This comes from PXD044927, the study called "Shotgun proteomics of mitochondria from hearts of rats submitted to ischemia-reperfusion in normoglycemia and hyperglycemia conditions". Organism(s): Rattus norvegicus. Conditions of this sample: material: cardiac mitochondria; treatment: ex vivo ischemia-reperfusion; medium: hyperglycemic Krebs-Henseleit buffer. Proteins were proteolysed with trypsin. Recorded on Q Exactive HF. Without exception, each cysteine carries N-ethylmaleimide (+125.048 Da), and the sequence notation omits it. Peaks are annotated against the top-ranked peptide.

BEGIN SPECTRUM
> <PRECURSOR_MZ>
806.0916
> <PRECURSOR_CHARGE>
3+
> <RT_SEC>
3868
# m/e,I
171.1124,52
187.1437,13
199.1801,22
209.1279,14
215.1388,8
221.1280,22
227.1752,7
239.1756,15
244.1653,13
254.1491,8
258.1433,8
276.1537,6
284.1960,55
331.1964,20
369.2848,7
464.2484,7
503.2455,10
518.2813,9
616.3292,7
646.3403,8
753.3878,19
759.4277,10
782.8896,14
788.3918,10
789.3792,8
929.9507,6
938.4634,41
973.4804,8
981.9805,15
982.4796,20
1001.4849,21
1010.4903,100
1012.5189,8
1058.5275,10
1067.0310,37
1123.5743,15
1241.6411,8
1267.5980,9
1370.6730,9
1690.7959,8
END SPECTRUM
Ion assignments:
244.1653  y2
331.1964  y3
503.2455  y5
616.3292  y6
753.3878  y7
782.8896  y13²⁺
938.4634  y16²⁺
981.9805  y17²⁺
1010.4903  y18²⁺
1067.0310  y19²⁺
1123.5743  y20²⁺
171.1124  b2
284.1960  b3
929.9507  y16-NH3²⁺
1001.4849  y18-H2O²⁺
1058.5275  y19-NH3²⁺
187.1437  int(LT-CO)
199.1801  int(LI-CO)
215.1388  int(LT)
227.1752  int(LI)
258.1433  int(IGS)
982.4796  y17²⁺ M+1
Peptide: VALIGSPVDLTYRYDHLGDSPK
Reliability: 99%
Alternatives: none found
Modifications: none
Chemical formula: C109H170N28O34
Cleavages seen: 11 of 21
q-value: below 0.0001
Protein match: NADH-ubiquinone oxidoreductase 75 kDa subunit, mitochondrial (Ndufs1, Q66HF1)
Protein's organism: Rattus norvegicus